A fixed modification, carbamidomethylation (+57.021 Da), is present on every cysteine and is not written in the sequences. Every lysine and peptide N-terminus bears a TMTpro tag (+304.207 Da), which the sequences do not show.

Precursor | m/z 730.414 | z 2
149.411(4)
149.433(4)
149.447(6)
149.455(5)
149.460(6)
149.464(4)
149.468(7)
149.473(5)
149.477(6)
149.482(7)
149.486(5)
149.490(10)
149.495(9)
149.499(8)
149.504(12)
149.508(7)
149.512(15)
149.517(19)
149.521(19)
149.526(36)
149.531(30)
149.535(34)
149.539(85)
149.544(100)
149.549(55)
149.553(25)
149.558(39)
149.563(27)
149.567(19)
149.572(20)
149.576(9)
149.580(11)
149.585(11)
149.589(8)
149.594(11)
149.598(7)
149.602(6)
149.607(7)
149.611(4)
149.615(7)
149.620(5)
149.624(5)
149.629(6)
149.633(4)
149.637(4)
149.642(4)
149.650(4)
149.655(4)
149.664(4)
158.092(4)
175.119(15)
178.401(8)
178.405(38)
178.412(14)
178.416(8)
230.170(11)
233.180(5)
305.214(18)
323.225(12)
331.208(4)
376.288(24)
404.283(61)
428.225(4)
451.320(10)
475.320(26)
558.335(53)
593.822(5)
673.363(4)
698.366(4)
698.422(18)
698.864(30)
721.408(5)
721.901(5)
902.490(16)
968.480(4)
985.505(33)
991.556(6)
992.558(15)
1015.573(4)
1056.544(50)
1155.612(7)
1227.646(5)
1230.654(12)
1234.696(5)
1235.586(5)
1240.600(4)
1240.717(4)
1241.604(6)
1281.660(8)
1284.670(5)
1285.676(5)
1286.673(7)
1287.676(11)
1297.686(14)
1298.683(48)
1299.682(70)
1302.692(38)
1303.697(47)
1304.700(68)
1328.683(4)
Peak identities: 175.119 y1; 331.208 y3; 558.335 y5; 673.363 y6; 985.505 y9; 1056.544 y10; 404.283 b1; 475.320 b2; 902.490 b6; 1015.573 b7; 158.092 y1-NH3; 428.225 y4-NH3; 968.480 y9-NH3; 376.288 a1; 721.408 precursor-H2O^2; 721.901 precursor-NH3^2; 305.214 whole tag
Proposed peptide: VAPTNDLNGVR, 99%
Bond coverage: 7 of 10; Protein: Clustered mitochondria protein homolog (CLUH, O75153); Residues: 447-457; Observed mass: 1458.813 Da; Residues the ladder does not order: P3-N5, G9-V10

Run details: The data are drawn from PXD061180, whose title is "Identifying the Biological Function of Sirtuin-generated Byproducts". Sample organism: Homo sapiens. The peptides come from proteins digested with trypsin. Fragmentation was carried out by HCD, with Orbitrap Fusion Lumos as the instrument.